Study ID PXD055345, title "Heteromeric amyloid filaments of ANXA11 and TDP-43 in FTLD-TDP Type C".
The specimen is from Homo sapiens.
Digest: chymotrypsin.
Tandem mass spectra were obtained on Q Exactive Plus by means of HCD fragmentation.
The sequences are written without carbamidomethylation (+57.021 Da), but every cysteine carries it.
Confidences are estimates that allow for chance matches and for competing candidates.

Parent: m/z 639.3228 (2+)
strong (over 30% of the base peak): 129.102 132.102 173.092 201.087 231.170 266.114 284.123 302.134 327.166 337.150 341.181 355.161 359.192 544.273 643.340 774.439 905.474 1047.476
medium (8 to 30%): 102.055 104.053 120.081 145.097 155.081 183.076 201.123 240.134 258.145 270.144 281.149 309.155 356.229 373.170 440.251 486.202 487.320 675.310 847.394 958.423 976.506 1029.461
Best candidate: EATAMGTEKGAVL 99%
Modifications: none
Formula: C53H92N14O20S
Monoisotopic mass: 1276.6333 Da
Precursor mass error: -1.8 ppm
Matched intensity: 67%
Source protein: Vexin (VXN, Q8TAG6)
Position in protein: 132-144
Neutral mass: 1276.631 Da
Peak labels: a1+ = 102.055 | imm M = 104.053 | y1+ = 132.102 | a2+ = 173.092 | b2-H2O+ = 183.076 | b2+ = 201.087 | y2+ = 231.170 | int. EK-H2O = 240.134 | int. EK = 258.145 | b3-H2O+ = 284.123 | b3+ = 302.134 | int. TEK-H2O = 341.181 | b4-H2O+ = 355.161 | int. KGAV = 356.229 | int. TEK = 359.192 | b4+ = 373.170 | b5-H2O+ = 486.202 | y5+ = 487.320 | y8+ = 774.439 | y9+ = 905.474 | b10-H2O+ = 958.423 | y10+ = 976.506 | b11-H2O+ = 1029.461 | b11+ = 1047.476